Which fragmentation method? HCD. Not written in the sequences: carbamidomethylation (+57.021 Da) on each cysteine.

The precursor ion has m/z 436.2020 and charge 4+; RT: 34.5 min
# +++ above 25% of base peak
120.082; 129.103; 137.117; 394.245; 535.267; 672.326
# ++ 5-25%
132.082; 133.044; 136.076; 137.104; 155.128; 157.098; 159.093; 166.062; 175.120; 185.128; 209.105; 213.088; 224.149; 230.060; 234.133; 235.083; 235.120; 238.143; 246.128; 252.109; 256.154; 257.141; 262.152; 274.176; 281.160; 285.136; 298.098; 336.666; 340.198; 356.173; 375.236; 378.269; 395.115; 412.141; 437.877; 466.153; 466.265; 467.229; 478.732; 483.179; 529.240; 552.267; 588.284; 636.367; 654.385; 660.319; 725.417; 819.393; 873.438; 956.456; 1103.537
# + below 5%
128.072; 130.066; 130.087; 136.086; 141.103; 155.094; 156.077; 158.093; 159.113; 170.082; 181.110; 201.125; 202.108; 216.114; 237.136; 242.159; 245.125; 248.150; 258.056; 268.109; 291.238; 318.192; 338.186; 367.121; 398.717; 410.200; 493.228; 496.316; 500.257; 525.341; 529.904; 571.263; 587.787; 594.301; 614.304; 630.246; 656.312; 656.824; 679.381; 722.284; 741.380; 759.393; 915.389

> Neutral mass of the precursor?
1740.779 Da [(m/z − 1.00728) × 4].

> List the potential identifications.
GVCNHAFHFHCISR
Est. probability: 99%

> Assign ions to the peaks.
imm(F) at 120.082, a2 at 129.103, imm(C(cam)) at 133.044, b2 at 157.098, y1-NH3 at 158.093, y1 at 175.120, HA-CO internal at 181.110, IS internal at 201.125, HA internal at 209.105, y2-NH3 at 245.125, NH internal at 252.109, FH-CO internal at 257.141, y2 at 262.152, FH internal at 285.136, HC internal at 298.098, y5++ at 336.666, HAF internal at 356.173, y3 at 375.236, y6++ at 410.200, CNH internal at 412.141, y10+++ at 437.877, y7++ at 478.732, CNHA internal at 483.179, y12+++ at 529.240, y4 at 535.267, y8++ at 552.267, y9++ at 587.787, y10++ at 656.312, y5 at 672.326, y6 at 819.393, y7 at 956.456, y8 at 1103.537

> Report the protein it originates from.
E3 ubiquitin-protein ligase RBX1 (RBX1, P62877), residues 73 to 86.

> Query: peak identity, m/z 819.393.
What appears at m/z 819.393 is y6, namely the last 6 residues (FHCISR), charge 1+.

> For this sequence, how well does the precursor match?
The calculated m/z equals 436.2004; accordingly, the error equals +3.6 ppm.

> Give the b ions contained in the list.
b2.